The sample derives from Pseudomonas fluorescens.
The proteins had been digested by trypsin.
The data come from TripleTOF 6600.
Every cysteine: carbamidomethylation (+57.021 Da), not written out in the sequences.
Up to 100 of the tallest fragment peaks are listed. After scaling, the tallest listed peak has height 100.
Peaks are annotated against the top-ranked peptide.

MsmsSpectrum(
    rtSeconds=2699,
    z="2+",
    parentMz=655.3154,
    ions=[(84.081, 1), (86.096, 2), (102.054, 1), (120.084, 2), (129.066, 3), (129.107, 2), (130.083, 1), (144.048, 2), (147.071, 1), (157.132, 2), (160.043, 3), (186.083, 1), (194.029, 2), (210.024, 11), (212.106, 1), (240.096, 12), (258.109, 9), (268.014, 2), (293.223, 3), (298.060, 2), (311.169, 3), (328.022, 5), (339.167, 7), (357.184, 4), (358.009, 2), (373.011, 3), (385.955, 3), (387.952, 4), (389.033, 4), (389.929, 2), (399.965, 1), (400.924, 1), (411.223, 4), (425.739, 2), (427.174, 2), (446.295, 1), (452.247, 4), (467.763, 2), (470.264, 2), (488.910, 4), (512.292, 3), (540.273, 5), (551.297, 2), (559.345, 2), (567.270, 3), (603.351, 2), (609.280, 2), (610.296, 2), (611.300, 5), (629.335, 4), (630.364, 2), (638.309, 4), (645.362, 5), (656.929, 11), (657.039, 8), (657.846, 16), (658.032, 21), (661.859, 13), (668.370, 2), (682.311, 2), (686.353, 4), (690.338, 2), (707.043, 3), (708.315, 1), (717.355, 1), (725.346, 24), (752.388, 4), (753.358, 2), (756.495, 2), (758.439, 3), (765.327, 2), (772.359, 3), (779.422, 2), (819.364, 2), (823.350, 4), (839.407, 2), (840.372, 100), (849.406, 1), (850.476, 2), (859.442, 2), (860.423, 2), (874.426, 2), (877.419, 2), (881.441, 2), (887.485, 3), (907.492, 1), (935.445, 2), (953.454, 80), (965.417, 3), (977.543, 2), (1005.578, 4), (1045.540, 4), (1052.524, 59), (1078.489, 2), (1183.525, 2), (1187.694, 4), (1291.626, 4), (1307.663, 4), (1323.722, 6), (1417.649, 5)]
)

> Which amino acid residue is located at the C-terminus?
Residue: lysine (K).

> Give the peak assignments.
411.223 -> y3 +TYK, 540.273 -> y4 +E, 611.300 -> y5 +A, 725.346 -> y6 +N, 840.372 -> y7 +D, 953.454 -> y8 +L, 1052.524 -> y9 +V, 258.109 -> b2 +EQ, 470.264 -> b4 +VL, 708.315 -> y6-NH3, 823.350 -> y7-NH3, 935.445 -> y8-H2O, 240.096 -> b2-H2O, 339.167 -> b3-H2O, 452.247 -> b4-H2O, 567.270 -> b5-H2O, 682.311 -> b6-NH3, 102.054 -> a1, 84.081 -> Imm-K-NH3, 86.096 -> Imm-L/I

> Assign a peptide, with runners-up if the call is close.
1. EQVLDNAETYK (confident)

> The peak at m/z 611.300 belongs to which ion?
For m/z 611.300, the assignment is y5: the last 5 residues (AETYK), charge 1+.

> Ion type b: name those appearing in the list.
b2 and b4.

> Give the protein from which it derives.
Tyrosine--tRNA ligase (tyrS, A0A109LK58), residues 95 to 105.